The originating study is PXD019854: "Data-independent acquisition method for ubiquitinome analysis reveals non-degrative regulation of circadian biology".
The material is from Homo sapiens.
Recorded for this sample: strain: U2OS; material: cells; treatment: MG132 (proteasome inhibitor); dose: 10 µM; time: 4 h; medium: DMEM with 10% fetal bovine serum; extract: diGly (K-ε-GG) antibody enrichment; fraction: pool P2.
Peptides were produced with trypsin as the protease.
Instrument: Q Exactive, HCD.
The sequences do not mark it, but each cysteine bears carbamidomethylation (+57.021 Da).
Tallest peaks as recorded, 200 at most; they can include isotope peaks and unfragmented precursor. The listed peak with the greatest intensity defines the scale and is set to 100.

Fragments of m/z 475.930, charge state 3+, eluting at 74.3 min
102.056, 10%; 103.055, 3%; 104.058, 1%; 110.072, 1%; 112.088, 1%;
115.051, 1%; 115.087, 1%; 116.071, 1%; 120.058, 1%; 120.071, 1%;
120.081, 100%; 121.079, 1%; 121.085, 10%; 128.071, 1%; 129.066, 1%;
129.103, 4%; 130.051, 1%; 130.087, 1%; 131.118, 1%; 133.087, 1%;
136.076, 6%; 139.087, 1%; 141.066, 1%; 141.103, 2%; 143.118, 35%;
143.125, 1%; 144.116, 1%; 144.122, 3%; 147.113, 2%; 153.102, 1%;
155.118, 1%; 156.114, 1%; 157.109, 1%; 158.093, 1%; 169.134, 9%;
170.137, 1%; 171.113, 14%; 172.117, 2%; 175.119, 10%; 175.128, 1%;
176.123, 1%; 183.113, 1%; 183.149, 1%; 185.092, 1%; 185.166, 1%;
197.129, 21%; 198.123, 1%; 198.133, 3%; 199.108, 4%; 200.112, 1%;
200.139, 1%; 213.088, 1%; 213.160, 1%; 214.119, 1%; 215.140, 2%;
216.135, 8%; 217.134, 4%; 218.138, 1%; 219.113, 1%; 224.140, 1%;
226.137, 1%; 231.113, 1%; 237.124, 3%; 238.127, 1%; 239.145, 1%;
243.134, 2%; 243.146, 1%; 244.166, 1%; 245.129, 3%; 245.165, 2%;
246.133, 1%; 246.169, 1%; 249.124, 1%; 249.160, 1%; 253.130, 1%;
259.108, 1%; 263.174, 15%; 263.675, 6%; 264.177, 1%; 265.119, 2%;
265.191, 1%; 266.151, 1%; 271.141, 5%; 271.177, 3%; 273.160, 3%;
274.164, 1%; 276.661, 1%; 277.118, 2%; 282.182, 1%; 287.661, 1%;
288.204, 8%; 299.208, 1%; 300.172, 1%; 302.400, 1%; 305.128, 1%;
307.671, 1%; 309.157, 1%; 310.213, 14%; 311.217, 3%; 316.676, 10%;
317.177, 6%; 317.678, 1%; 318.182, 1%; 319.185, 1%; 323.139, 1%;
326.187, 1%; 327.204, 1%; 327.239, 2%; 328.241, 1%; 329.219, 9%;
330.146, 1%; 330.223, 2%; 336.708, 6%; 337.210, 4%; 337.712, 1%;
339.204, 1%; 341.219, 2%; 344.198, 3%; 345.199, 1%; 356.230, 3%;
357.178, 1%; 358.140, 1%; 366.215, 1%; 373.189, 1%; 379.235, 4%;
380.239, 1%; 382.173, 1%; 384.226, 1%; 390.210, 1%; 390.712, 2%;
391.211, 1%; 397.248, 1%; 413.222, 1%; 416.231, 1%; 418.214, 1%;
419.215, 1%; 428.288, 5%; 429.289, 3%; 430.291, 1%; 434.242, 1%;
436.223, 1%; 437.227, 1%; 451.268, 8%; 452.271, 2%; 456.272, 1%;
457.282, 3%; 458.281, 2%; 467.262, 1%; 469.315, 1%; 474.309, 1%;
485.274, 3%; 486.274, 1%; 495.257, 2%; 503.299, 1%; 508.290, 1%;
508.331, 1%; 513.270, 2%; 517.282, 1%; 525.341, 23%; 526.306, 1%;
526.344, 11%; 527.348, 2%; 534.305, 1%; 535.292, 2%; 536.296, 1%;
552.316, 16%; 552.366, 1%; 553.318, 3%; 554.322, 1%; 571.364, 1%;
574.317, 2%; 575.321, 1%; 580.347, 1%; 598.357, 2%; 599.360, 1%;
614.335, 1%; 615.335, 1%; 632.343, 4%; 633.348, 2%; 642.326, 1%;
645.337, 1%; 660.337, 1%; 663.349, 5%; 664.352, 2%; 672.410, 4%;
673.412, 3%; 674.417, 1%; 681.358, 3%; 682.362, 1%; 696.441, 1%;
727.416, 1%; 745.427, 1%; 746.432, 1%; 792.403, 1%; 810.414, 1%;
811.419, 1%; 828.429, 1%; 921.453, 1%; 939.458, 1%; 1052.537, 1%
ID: IK[GG]LEFETYLR (99%)
PTMs: a diglycine remnant of ubiquitin on K2
Formula: C66H104N16O19
Theoretical neutral mass: 1424.7664 Da
Cleavages seen: 8 of 9
Observed mass: 1424.768 Da
Residues the ladder does not order: I1-K2
Fragment assignments: imm. E = 102.056, imm. R-NH3 = 112.088, imm. F = 120.081, imm. F iso1 = 121.085, imm. Y = 136.076, y1-H2O = 157.109, y1-NH3 = 158.093, y1 = 175.119, y1 iso1 = 176.123, y3++ = 226.137, y2-NH3 = 271.177, y4++ = 276.661, y2 = 288.204, b2-NH3 = 339.204, b2 = 356.230, y3-NH3 = 434.242, y3 = 451.268, y3 iso1 = 452.271, internal-K[GG]LE-H2O = 467.262, b3 = 469.315, internal-K[GG]LE = 485.274, internal-K[GG]LE iso1 = 486.274, y4-H2O = 534.305, y4-NH3 = 535.292, y4-NH3 iso1 = 536.296, y4 = 552.316, y4 iso1 = 553.318, y4 iso2 = 554.322, b4-H2O = 580.347, b4 = 598.357, b4 iso1 = 599.360, internal-K[GG]LEF = 632.343, internal-K[GG]LEF iso1 = 633.348, y5-H2O = 663.349, y5-H2O iso1 = 664.352, y5 = 681.358, y5 iso1 = 682.362, b5-H2O = 727.416, b5 = 745.427, b5 iso1 = 746.432, y6-H2O = 810.414, y6-H2O iso1 = 811.419, y6 = 828.429, y7-H2O = 939.458, y8-H2O = 1052.537